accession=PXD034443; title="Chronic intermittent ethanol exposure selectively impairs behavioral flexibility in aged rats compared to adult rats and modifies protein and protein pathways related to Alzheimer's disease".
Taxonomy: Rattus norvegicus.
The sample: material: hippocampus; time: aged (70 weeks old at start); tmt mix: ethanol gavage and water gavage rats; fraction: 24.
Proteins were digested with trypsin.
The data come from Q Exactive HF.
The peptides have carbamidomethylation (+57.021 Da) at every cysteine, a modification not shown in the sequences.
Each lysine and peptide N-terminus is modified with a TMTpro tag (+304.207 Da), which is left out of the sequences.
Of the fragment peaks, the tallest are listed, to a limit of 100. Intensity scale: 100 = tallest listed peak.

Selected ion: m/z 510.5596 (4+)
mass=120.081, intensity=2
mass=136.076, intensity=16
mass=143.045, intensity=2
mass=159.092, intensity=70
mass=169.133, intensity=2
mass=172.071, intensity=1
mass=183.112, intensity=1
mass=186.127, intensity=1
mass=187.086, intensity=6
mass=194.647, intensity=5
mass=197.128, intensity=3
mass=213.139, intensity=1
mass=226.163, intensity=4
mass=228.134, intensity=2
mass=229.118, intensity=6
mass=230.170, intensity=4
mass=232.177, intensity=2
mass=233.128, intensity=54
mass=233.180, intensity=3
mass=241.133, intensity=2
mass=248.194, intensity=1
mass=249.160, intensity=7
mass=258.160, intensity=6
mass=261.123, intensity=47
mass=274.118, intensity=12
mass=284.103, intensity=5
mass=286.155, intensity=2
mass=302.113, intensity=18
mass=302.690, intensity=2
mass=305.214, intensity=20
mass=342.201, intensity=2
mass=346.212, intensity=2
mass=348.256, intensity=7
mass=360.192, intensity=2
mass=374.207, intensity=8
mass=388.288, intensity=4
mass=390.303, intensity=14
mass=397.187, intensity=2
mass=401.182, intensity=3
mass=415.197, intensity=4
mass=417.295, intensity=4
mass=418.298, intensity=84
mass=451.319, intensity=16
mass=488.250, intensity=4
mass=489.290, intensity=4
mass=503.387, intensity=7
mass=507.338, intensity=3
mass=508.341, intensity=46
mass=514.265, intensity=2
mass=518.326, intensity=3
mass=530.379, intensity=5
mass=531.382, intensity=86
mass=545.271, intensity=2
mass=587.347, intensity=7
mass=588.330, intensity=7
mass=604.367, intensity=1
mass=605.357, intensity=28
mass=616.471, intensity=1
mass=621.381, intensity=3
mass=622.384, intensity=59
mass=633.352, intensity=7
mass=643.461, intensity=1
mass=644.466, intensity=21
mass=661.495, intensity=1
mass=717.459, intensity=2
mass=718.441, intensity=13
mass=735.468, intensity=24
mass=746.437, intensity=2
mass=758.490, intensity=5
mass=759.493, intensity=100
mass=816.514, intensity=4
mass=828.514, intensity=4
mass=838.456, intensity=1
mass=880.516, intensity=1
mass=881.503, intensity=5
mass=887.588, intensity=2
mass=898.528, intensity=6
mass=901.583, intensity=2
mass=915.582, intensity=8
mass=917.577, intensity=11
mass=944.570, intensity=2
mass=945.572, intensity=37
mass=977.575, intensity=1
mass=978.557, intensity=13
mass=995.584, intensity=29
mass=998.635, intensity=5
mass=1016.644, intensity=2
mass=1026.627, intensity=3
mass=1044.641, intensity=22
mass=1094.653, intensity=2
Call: LILDWVPYINGK
Chance of being right: 99%
PTMs: only the fixed ones | Elemental formula: C86[13C]14H157N17[15N]4O23 | Calculated monoisotopic mass: 2038.2112 Da | Precursor mass error: -0.9 ppm | Intensity explained: 87% | Cleavages seen: 11 of 11 | Protein match: Cytochrome b-c1 complex subunit 10 (Uqcr11, A9UMV7) | Position in protein: 40-51 | Protein's organism: Rattus norvegicus | Observed mass: 2038.209 Da
Assignments:
y1 451.319
y1++ 226.163
y2 508.341
y3 622.384
y4 735.468
y5 898.528
y6 995.584
y7 1094.653
b1 418.298
b2 531.382
b3 644.466
b4 759.493
b5 945.572
b6 1044.641
y3-NH3 605.357
y4-H2O 717.459
y4-NH3 718.441
y5-NH3 881.503
y6-NH3 978.557
b6-H2O 1026.627
a1 390.303
a2 503.387
a3 616.471
a5 917.577
a6 1016.644
int(VP-CO) 169.133
int(NG) 172.071
int(VP) 197.128
int(IN) 228.134
int(LD) 229.118
int(PY-CO) 233.128
int(WV-CO) 258.160
int(PY) 261.123
int(DW-CO) 274.118
int(WV) 286.155
int(DW) 302.113
int(ILD) 342.201
int(VPY) 360.192
int(PYI) 374.207
int(DWV) 401.182
int(LDW) 415.197
int(PYIN) 488.250
int(LDWV) 514.265
int(PYING) 545.271
immonium Y 136.076
immonium W 159.092
whole tag 305.214